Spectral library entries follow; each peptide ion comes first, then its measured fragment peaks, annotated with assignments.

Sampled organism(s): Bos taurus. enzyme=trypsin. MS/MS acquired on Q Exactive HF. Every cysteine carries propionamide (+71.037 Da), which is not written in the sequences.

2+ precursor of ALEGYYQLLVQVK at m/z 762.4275
[110.072,15]
[120.081,25]
[129.102,36] (y1-H2O)
[130.086,12] (y1-NH3)
[136.076,55] (Imm-Y)
[141.102,13]
[147.113,32] (y1)
[157.134,100] (a2)
[169.097,26]
[173.129,8]
[175.119,19]
[185.128,72] (b2)
[187.071,7] (internal-EG)
[197.129,11]
[215.138,15] (internal-LE-CO)
[228.135,15] (internal-VQ)
[230.076,8]
[233.166,7]
[242.149,10] (internal-QL)
[243.133,10] (internal-LE)
[246.180,15] (y2)
[258.109,9]
[292.130,8] (internal-YQ)
[296.691,7]
[297.122,8]
[300.155,8] (internal-LEG)
[314.169,9] (b3)
[343.234,19]
[350.136,13] (internal-EGY)
[356.227,16] (y3-H2O)
[357.213,22] (y3-NH3)
[371.193,9] (b4)
[374.240,22] (y3)
[397.210,12]
[405.215,10] (internal-YQL)
[473.308,30] (y4)
[495.180,7]
[506.264,9] (a5)
[534.253,8] (b5)
[541.314,15]
[586.389,23] (y5)
[664.398,7]
[699.477,23] (y6)
[738.368,8]
[800.449,15]
[810.503,11] (y7-NH3)
[827.535,30] (y7)
[831.444,9]
[867.429,8]
[877.387,8]
[907.467,17]
[913.531,13]
[990.600,46] (y8)
[1034.415,7]
[1076.560,17]
[1077.579,32]
[1081.616,17]
[1105.449,21]
[1106.479,10]
[1153.650,12] (y9)
[1204.535,18]
[1210.678,19] (y10)
[1211.698,10]
[1339.708,18] (y11)
Posterior probability: 0.99

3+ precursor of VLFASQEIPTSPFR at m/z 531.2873
[120.081,19] (Imm-F)
[147.113,5]
[171.112,9]
[175.119,12] (y1)
[185.165,27] (a2)
[213.159,14] (b2)
[216.098,8] (internal-SQ)
[227.705,4]
[241.079,5]
[303.553,8]
[345.139,10] (internal-SQE)
[352.689,20] (y6++)
[360.227,8] (b3)
[419.243,5] (y3)
[506.270,15] (y4)
[563.244,7]
[607.318,12] (y5)
[677.366,5]
[686.358,13] (y6-H2O)
[687.350,5] (y6-NH3)
[704.371,100] (y6)
[775.399,6] (b7)
[943.858,7]
[1089.489,6]
Posterior probability: 0.99